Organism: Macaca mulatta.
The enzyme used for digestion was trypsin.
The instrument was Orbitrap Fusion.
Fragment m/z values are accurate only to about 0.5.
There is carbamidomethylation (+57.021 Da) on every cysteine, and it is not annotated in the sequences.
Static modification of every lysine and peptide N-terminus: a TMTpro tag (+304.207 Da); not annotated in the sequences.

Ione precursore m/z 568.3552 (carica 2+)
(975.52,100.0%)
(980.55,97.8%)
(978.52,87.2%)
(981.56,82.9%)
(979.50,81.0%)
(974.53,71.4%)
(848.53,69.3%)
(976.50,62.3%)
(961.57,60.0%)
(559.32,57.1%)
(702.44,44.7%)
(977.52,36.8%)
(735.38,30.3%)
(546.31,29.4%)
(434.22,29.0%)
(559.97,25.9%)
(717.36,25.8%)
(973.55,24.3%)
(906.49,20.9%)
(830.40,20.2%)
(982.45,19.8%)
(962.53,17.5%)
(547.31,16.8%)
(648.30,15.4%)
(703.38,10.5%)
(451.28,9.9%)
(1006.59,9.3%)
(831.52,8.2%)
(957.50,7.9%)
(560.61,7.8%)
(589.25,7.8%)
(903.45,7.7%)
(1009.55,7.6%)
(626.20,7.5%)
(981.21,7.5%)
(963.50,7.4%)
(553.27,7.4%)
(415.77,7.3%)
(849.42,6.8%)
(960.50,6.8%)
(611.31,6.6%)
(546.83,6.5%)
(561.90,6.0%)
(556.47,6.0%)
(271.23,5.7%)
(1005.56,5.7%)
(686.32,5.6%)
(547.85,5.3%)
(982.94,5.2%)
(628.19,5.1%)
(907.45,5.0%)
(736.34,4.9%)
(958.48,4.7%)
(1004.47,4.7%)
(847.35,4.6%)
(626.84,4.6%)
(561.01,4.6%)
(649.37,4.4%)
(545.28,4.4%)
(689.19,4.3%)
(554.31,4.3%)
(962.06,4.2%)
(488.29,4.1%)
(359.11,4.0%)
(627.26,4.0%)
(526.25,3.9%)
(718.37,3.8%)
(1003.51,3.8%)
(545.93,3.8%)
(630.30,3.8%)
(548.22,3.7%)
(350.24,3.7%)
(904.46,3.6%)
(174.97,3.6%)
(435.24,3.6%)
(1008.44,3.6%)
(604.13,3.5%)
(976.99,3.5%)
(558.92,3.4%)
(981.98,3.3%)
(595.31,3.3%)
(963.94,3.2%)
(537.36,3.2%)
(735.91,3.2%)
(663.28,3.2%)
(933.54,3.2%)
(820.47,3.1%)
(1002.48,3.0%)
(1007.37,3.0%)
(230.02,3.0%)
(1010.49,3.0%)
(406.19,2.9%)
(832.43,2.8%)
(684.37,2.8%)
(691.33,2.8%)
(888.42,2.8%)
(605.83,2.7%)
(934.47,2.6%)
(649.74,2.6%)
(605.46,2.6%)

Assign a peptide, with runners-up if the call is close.
- ELTSLLR - 99%

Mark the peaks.
ion	m/z
b5	848.53
b6	961.57
precursor-H2O²⁺	559.32
y6	702.44
b4	735.38
b1	434.22
b4-H2O	717.36
b5-H2O	830.40
b2	547.31
b3	648.30
y6 iso1	703.38
b5-H2O iso1	831.52
y5	589.25
b5 iso1	849.42
b3 iso1	649.37
y4	488.29
b4-H2O iso1	718.37
b3-H2O	630.30
b1 iso1	435.24
a1	406.19
y6-H2O	684.37

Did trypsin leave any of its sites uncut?
There are none.

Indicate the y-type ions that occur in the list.
y4, y5 and y6.